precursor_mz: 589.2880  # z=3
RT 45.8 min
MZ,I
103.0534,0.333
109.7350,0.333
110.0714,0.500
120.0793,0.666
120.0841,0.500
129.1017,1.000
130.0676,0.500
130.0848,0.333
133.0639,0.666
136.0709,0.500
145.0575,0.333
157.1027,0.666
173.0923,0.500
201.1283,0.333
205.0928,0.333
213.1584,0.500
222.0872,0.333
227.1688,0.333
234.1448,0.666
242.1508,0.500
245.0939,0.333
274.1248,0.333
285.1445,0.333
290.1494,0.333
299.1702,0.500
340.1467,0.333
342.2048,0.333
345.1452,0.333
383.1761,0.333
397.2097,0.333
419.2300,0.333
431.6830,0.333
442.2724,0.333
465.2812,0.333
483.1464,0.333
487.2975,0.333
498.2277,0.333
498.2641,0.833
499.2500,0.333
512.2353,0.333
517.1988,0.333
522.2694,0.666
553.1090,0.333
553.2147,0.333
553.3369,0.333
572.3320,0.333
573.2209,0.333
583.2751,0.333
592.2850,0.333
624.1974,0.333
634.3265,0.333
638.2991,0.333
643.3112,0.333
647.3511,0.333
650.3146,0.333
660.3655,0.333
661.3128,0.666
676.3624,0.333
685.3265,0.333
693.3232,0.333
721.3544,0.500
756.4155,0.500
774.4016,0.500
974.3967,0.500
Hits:
1. QGLFTSDQDLYTYSK, 99%
Modifications: none
Elemental formula: C79H116N18O28
Monoisotopic mass: 1764.8206 Da
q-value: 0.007
Residues whose order the peaks leave open: Q1-L3, F4-S6, D7-D9, S14-K15
Peak assignments: 129.10: y1-H2O; 498.26: y4; 120.08: imm(F); 234.14: y2; 661.31: y5; 299.17: b3; 774.40: y6; 130.08: y1-NH3; 397.21: y3; 419.23: internal-GLFT; 583.28: precursor-H2O³⁺; 634.33: b6; 643.31: y5-H2O

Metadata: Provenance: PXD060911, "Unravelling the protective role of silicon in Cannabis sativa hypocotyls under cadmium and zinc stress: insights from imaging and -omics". Source species: Cannabis sativa. About 50 mg hypocotyl lysed (PreOmics iST), homogenized, sequentially extracted into 3 cell wall protein fractions, Bradford quantified, 50 µg digested (iST); nanoLC (Eksigent NanoLC-425) coupled to TripleTOF 6600+. Sample conditions: material: hypocotyl; treatment: cadmium + silicon. Proteolysis: trypsin. Fragmentation was carried out by CID, with TripleTOF 6600 as the instrument.